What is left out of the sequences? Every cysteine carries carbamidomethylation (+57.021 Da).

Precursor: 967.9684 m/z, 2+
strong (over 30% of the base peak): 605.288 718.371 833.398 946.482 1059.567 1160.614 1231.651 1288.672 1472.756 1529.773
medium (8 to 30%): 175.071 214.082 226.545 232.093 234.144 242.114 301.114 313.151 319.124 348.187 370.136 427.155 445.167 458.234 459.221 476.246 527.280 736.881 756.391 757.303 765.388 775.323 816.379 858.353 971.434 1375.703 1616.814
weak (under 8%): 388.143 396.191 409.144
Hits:
#1 SSGSSGPSGATIIDIEQNSK (99%)
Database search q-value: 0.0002 | Protein: Aspergillopepsin (FOMPIDRAFT_1022551, S8FPQ4) | Location: 228-247 | Observed mass: 1933.922 Da | Order taken from the database: S19-K20
Ions assigned:
| m/z | ion |
|---|---|
| 234.144 | y2 |
| 348.187 | y3 |
| 476.246 | y4 |
| 605.288 | y5 |
| 718.371 | y6 |
| 833.398 | y7 |
| 946.482 | y8 |
| 1059.567 | y9 |
| 1160.614 | y10 |
| 1231.651 | y11 |
| 1288.672 | y12 |
| 1375.703 | y13 |
| 1472.756 | y14 |
| 736.881 | y14 2+ |
| 1529.773 | y15 |
| 765.388 | y15 2+ |
| 1616.814 | y16 |
| 175.071 | b2 |
| 232.093 | b3 |
| 319.124 | b4 |
| 775.323 | b10 |
| 458.234 | y4-H2O |
| 459.221 | y4-NH3 |
| 816.379 | y7-NH3 |
| 756.391 | y15-H2O 2+ |
| 214.082 | b3-H2O |
| 301.114 | b4-H2O |
| 388.143 | b5-H2O |
| 445.167 | b6-H2O |
| 757.303 | b10-H2O |
| 858.353 | b11-H2O |
| 971.434 | b12-H2O |
| 242.114 | int(SGP) |
| 313.151 | int(PSGA) |
| 527.280 | int(PSGATI) |

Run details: The sample originates from Fomitopsis pinicola. The sample was digested using trypsin. Mass spectrometer used: Orbitrap Exploris 480.